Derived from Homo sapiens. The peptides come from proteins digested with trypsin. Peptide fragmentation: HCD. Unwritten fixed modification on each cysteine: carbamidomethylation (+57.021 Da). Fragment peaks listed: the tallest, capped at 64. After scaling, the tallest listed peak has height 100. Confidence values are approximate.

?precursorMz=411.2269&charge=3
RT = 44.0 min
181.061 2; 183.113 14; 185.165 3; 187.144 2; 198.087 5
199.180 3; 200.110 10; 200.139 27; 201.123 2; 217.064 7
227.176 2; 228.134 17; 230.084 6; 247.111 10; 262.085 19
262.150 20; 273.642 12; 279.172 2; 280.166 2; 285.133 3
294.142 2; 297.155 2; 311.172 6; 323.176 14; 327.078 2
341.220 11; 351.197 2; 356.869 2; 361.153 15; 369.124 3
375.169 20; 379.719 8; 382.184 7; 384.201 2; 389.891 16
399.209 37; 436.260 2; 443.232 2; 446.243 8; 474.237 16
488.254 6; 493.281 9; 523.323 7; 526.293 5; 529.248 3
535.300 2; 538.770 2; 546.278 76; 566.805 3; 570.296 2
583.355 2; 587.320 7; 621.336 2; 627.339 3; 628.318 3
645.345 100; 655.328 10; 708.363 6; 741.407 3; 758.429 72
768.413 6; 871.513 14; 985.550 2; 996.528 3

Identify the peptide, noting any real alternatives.
1. VM(ox)NLIVFHSR (99%)

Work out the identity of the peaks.
183.113 = b2-CH4SO; 199.180 = int(LI-CO); 200.110 = y3++; 200.139 = int(NL-CO); 227.176 = int(LI); 228.134 = int(NL); 247.111 = b2; 262.085 = int(M(ox)N); 262.150 = y2; 273.642 = y4++; 285.133 = int(FH); 297.155 = b3-CH4SO; 323.176 = y5++; 341.220 = int(NLI); 361.153 = b3; 375.169 = int(M(ox)NL); 379.719 = y6++; 382.184 = y3-NH3; 384.201 = int(VFH); 389.891 = parent-CH4SO+++; 399.209 = y3; 436.260 = y7++; 446.243 = a4; 474.237 = b4; 488.254 = int(M(ox)NLI); 493.281 = y8++; 523.323 = b5-CH4SO; 529.248 = y4-NH3; 546.278 = y4; 570.296 = b5-NH3; 587.320 = b5; 627.339 = y5-H2O; 628.318 = y5-NH3; 645.345 = y5; 741.407 = y6-NH3; 758.429 = y6; 871.513 = y7; 985.550 = y8

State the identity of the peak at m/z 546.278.
It is y4 at m/z 546.278: the last 4 residues (FHSR), charge 1+.

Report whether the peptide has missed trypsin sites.
The peptide contains none.

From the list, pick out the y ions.
y2, y3, y4, y5, y6, y7 and y8.